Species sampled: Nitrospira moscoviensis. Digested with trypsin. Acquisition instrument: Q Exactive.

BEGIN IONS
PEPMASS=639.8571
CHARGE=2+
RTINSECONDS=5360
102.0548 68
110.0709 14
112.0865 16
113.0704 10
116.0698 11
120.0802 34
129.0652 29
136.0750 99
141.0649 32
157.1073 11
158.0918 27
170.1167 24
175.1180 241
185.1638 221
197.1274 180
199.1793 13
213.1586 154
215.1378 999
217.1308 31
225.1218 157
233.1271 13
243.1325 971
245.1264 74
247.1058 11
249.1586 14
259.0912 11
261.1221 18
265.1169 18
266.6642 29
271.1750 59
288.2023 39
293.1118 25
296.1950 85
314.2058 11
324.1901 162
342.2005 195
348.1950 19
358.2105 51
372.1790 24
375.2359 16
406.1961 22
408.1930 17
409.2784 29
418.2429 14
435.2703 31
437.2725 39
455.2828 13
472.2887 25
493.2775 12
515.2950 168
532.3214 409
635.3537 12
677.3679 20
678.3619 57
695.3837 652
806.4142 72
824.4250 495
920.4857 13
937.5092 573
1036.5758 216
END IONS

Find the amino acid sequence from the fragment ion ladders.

The precursor ion (m/z 639.8571, charge 2+) has a neutral mass of 1277.700 Da.

y series, C-terminal residue first, counted from water plus a proton (19.018):
y1 175.1180: +156.1002 = R
y2 288.2023: +113.0843 = L/I
y3 435.2703: +147.0680 = F
y4 532.3214: +97.0511 = P
y5 695.3837: +163.0623 = Y
y6 824.4250: +129.0413 = E
y7 937.5092: +113.0842 = L/I
y8 1036.5758: +99.0666 = V
Going from the last y ion to the whole peptide (MH+): 242.13 = a gap, perhaps E + L/I, or K + N

Series: b; read from: N-terminus; start: a proton (1.007):
b2 243.1325: +242.1252 = a gap, perhaps E + L/I, or K + N
b3 342.2005: +99.0680 = V
b4 455.2828: +113.0823 = L/I

So far the sequence reads [gap 242.1252]VLEYPFLR, with masses in place of the unread parts. Leu and Ile weigh the same, so both are written L.

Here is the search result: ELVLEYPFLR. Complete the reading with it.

The gap of 242.1252 is EL, calculated 242.127.
Total: 1277.702 Da calculated, 1277.700 Da from the precursor.

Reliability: 0.99
Fragment assignments:
- 102.0548: a1+
- 112.0865: imm. R-NH3
- 120.0802: imm. F
- 136.0750: imm. Y
- 157.1073: y1-H2O+
- 158.0918: y1-NH3+
- 175.1180: y1+
- 185.1638: int(LV-CO)
- 213.1586: int(LV)
- 215.1378: a2+
- 217.1308: int(PF-CO)
- 225.1218: b2-H2O+
- 233.1271: int(YP-CO)
- 243.1325: b2+
- 245.1264: int(PF)
- 261.1221: int(YP)
- 265.1169: int(EY-CO)
- 271.1750: y2-NH3+
- 288.2023: y2+
- 293.1118: int(EY)
- 314.2058: a3+
- 324.1901: b3-H2O+
- 342.2005: b3+
- 348.1950: y5++
- 358.2105: int(PFL)
- 406.1961: int(LEY)
- 408.1930: int(YPF)
- 418.2429: y3-NH3+
- 435.2703: y3+
- 437.2725: b4-H2O+
- 455.2828: b4+
- 515.2950: y4-NH3+
- 532.3214: y4+
- 678.3619: y5-NH3+
- 695.3837: y5+
- 806.4142: y6-H2O+
- 824.4250: y6+
- 920.4857: y7-NH3+
- 937.5092: y7+
- 1036.5758: y8+